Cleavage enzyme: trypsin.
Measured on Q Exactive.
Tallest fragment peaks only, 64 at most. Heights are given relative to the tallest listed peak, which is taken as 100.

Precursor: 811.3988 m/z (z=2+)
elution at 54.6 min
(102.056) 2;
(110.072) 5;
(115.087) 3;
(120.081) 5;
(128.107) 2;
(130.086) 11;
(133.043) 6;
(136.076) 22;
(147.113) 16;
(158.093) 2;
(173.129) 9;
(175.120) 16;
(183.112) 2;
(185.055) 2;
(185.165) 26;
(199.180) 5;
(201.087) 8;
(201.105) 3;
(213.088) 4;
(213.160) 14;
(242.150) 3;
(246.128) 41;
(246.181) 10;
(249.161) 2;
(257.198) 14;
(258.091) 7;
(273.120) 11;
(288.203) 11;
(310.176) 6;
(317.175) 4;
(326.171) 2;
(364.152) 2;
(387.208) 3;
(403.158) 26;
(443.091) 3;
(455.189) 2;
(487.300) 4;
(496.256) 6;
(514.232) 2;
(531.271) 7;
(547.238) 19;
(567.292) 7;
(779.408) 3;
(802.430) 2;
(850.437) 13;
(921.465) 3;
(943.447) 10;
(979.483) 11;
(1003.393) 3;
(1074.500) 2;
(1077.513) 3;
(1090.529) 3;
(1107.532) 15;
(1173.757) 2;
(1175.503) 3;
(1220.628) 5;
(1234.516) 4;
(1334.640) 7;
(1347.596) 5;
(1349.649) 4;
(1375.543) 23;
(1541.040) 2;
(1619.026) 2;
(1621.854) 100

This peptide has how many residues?
Residue count: 14.

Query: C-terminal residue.
Residue: arginine (R).

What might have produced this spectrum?
SNAELQEAYEALQR
How sure: confident, 98%
Runners-up: none in contention

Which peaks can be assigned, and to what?
102.06 Imm-E, 136.08 Imm-Y, 158.09 y_1-NH3, 175.12 y_1, 185.06 b_2-NH3, 273.12 b_3, 487.30 y_4, 779.41 y_6, 850.44 y_7, 979.48 y_8, 1090.53 y_9-NH3, 1107.53 y_9, 1220.63 y_10, 1349.65 y_11